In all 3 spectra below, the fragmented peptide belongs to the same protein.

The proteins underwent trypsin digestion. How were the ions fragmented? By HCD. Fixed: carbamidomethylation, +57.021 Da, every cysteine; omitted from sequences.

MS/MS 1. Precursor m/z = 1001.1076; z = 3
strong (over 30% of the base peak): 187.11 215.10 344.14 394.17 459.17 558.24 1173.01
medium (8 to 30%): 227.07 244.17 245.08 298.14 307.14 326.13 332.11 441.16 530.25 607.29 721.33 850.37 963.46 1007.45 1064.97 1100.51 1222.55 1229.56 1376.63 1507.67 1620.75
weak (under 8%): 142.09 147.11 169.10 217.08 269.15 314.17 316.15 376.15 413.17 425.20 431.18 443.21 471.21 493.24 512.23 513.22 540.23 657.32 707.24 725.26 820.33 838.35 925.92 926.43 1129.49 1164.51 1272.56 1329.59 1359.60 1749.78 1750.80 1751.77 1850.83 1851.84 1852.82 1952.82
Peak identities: [(147.11, "y1"), (187.11, "a2"), (215.10, "b2"), (217.08, "int(SE)"), (227.07, "int(ED-H2O)"), (245.08, "int(ED)"), (307.14, "y2"), (314.17, "int(DVV)"), (316.15, "a3"), (326.13, "b3-H2O"), (332.11, "int(SED)"), (344.14, "b3"), (394.17, "y3"), (431.18, "a4"), (441.16, "b4-H2O"), (443.21, "int(VEDV)"), (459.17, "b4"), (493.24, "y4"), (530.25, "a5"), (540.23, "b5-H2O"), (558.24, "b5"), (607.29, "y5"), (721.33, "y6"), (850.37, "y7"), (925.92, "y15++"), (963.46, "y8"), (1007.45, "y16++"), (1064.97, "y17++"), (1100.51, "y9"), (1129.49, "y18++"), (1173.01, "y19++"), (1222.55, "y20++"), (1229.56, "y10"), (1329.59, "y22++"), (1359.60, "y11-NH3"), (1376.63, "y11"), (1507.67, "y12"), (1620.75, "y13"), (1749.78, "y14"), (1750.80, "y14 isotope"), (1850.83, "y15"), (1851.84, "y15 isotope")]
Likeliest peptide: DVEDVVSEDYTELMFEHIENNVSCK (0.99)

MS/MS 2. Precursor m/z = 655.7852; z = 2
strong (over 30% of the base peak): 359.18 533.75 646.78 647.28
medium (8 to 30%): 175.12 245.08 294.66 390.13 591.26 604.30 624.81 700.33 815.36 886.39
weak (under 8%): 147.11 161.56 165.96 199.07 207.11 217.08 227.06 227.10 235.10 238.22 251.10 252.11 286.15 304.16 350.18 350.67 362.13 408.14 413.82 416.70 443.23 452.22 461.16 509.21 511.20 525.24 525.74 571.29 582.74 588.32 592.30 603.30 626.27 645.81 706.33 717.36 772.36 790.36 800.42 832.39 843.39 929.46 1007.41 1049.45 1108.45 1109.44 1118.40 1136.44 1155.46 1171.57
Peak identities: [(175.12, "y1"), (217.08, "a2"), (227.06, "b2-H2O"), (245.08, "b2"), (286.15, "y2-H2O"), (304.16, "y2"), (350.18, "y5-H2O++"), (350.67, "y5-NH3++"), (359.18, "y5++"), (390.13, "b3-H2O"), (408.14, "b3"), (416.70, "y6++"), (443.23, "y3-NH3"), (452.22, "y7++"), (461.16, "b4-H2O"), (525.24, "y8-NH3++"), (525.74, "y8-NH3++ isotope"), (533.75, "y8++"), (571.29, "y4-NH3"), (582.74, "y9-NH3++"), (588.32, "y4"), (591.26, "y9++"), (646.78, "p-H2O++"), (647.28, "p-NH3++"), (700.33, "y5-NH3"), (717.36, "y5"), (815.36, "y6-NH3"), (832.39, "y6"), (886.39, "y7-NH3"), (1007.41, "b8"), (1049.45, "y8-NH3"), (1108.45, "a9"), (1136.44, "b9")]
Likeliest peptide: EDYADEQRER (0.99)

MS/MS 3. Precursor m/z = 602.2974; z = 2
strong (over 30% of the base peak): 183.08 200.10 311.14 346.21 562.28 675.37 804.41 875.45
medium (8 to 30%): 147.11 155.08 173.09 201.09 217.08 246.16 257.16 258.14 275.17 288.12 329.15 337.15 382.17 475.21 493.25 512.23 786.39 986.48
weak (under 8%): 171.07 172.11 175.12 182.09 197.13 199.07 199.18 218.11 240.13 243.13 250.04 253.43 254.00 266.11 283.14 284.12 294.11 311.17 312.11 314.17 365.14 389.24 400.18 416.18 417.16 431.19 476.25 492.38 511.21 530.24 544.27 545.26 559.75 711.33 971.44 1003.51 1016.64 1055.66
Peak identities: [(147.11, "y1"), (172.11, "int(AQ-CO)"), (173.09, "a2"), (183.08, "b2-H2O"), (199.07, "int(SE-H2O)"), (200.10, "int(AQ)"), (201.09, "b2"), (217.08, "int(SE)"), (243.13, "int(EI)"), (257.16, "y2-H2O"), (258.14, "y2-NH3"), (275.17, "y2"), (288.12, "int(SEA)"), (311.14, "b3-H2O"), (314.17, "int(AEI)"), (329.15, "b3"), (346.21, "y3"), (382.17, "b4-H2O"), (400.18, "b4"), (416.18, "int(SEAQ)"), (493.25, "y9-H2O++"), (511.21, "b5-H2O"), (544.27, "y5-H2O"), (545.26, "y5-NH3"), (562.28, "y5"), (675.37, "y6"), (711.33, "b7-H2O"), (786.39, "y7-H2O"), (804.41, "y7"), (875.45, "y8"), (986.48, "y9-NH3"), (1003.51, "y9")]
Likeliest peptide: EAQAEISEAQK (0.99)

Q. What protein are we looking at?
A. Uncharacterized protein (B9G79_02910, A0A1Z3N548, Bdellovibrio bacteriovorus).

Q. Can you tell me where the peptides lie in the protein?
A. EAQAEISEAQK (56-66), DVEDVVSEDYTELMFEHIENNVSCK (88-112), EDYADEQRER (225-234).

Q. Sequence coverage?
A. Sequence coverage: 46/723 residues, 6%.